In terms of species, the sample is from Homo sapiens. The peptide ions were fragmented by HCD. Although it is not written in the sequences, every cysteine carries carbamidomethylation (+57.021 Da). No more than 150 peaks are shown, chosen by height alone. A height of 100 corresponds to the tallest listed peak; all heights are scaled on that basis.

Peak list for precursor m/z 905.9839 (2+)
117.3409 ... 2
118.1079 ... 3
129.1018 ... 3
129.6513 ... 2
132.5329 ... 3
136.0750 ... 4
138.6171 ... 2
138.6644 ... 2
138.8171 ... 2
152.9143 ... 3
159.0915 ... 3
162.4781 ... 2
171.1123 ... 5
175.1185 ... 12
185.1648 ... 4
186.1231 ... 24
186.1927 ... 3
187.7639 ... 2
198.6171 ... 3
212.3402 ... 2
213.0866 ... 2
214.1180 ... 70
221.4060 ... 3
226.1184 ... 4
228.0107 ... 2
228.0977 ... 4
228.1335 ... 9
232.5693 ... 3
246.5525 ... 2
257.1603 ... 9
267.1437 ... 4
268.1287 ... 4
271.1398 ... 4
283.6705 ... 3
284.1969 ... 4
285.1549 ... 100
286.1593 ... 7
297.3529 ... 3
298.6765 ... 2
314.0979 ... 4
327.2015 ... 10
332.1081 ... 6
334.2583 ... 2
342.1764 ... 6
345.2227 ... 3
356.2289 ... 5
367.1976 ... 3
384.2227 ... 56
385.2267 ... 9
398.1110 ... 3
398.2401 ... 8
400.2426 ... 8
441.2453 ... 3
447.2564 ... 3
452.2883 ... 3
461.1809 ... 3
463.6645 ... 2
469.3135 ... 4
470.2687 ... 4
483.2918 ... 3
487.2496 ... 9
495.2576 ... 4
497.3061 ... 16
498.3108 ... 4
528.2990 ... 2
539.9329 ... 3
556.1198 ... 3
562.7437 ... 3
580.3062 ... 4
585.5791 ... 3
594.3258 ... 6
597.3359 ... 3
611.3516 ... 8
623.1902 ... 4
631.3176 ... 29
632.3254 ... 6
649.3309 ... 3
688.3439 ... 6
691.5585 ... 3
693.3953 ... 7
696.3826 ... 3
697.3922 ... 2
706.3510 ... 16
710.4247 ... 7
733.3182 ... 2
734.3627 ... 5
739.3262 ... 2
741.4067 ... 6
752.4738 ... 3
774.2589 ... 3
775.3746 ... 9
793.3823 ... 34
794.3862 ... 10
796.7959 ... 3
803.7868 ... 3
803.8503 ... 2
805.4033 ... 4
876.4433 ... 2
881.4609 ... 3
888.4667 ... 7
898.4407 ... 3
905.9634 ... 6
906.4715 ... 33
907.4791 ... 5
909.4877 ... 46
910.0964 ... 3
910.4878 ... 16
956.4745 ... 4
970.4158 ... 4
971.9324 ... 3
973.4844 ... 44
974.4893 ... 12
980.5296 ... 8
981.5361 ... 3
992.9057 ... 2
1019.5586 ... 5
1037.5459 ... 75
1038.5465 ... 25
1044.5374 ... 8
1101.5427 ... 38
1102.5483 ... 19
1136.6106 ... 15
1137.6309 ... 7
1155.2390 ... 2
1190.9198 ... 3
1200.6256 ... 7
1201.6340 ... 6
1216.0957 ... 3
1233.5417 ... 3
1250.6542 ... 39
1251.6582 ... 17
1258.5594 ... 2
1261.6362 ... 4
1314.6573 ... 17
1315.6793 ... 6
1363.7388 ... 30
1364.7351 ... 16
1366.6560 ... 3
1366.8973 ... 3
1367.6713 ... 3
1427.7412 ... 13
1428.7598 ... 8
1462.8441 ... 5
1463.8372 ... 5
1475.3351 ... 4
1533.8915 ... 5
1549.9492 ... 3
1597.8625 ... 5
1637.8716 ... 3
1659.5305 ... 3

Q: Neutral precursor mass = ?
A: That works out to 1809.953 Da: (m/z − 1.00728) × 2.

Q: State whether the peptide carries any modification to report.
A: Yes, this peptide has oxidation on M14.

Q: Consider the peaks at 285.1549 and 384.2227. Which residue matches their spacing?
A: Delta = 99.0678; match: valine (V) (residue mass 99.0684).

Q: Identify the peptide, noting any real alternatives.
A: NVAVINVGAPAAGM[Oxidation]NAAVR
Confidence: 99%
Other contenders: n/a

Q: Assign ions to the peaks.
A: y1 at 175.1185, y3 at 345.2227, y7 at 734.3627, y8 at 805.4033, y9 at 876.4433, y10 at 973.4844, y10^2 at 487.2496, y11 at 1044.5374, y12 at 1101.5427, y13 at 1200.6256, y14 at 1314.6573, y15 at 1427.7412, y17 at 1597.8625, b2 at 214.1180, b3 at 285.1549, b4 at 384.2227, b5 at 497.3061, b6 at 611.3516, b7 at 710.4247, y10-CH4SO at 909.4877, y10-NH3 at 956.4745, y11-CH4SO at 980.5296, y12-CH4SO at 1037.5459, y13-CH4SO at 1136.6106, y14-CH4SO at 1250.6542, y14-NH3^2 at 649.3309, y15-CH4SO at 1363.7388, b3-H2O at 267.1437, b3-NH3 at 268.1287, b4-NH3 at 367.1976, b6-NH3 at 594.3258, b7-NH3 at 693.3953, a2 at 186.1231, a3 at 257.1603, a4 at 356.2289, a5 at 469.3135, int VA at 171.1123, int GAP at 226.1184, int IN at 228.1335, int NVG at 271.1398, int AVI at 284.1969, int VIN at 327.2015, int NVGA at 342.1764, int AVIN at 398.2401, b3 13C at 286.1593, b4 13C at 385.2267, b5 13C at 498.3108, y10-CH4SO 13C at 910.4878, y10 13C at 974.4893, y11-CH4SO 13C at 981.5361, y12-CH4SO 13C at 1038.5465, y12 13C at 1102.5483, y13 13C at 1201.6340, y14-CH4SO 13C at 1251.6582, y15-CH4SO 13C at 1364.7351

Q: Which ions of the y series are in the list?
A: y1, y3, y7, y8, y9, y10, y11, y12, y13, y14, y15 and y17.

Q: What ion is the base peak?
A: The peak at m/z 285.1549 is b3: the first 3 residues (NVA), charge 1+.